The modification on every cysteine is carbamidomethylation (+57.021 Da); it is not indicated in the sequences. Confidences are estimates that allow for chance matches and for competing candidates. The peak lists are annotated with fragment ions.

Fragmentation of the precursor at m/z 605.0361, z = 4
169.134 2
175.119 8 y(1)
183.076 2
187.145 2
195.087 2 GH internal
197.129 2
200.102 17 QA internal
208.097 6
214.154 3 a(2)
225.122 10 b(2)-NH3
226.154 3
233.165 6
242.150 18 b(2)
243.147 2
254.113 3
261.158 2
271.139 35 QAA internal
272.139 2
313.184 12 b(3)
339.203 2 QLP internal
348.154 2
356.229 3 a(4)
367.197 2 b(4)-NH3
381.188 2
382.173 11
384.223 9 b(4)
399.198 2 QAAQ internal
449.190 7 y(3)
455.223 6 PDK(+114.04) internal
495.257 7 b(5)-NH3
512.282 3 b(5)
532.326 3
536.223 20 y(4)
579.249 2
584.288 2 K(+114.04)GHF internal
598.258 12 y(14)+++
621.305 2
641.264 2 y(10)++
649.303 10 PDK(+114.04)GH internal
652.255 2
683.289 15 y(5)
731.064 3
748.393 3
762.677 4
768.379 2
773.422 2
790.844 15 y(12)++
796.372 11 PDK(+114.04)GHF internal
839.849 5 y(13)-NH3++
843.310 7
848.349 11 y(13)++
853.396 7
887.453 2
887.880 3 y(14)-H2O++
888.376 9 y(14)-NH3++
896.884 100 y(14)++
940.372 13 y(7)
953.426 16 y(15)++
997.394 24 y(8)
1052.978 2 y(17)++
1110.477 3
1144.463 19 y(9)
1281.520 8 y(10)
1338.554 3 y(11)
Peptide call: LQAAQLPDK(+114.04)GHFGPCFSCNR (99%)
Modifications: a diglycine remnant of ubiquitin on K9
Elemental formula: C103H157N33O31S2
Precursor mass error: -0.5 ppm
Explained intensity: 83%
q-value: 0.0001
Source protein: Macrosialin (Cd68, P31996)
Residues: 269-288
Stretches of unproven order: L1-Q2, P14-C15, C18-N19

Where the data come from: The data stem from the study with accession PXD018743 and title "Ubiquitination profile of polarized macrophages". Biological source: Mus musculus. Recorded for this sample: material: macrophages; treatment: interleukin-4; extract: K-ε-GG ubiquitin remnant peptide enrichment. The proteins underwent trypsin digestion. The instrument in this experiment was Q Exactive; ions were fragmented by HCD.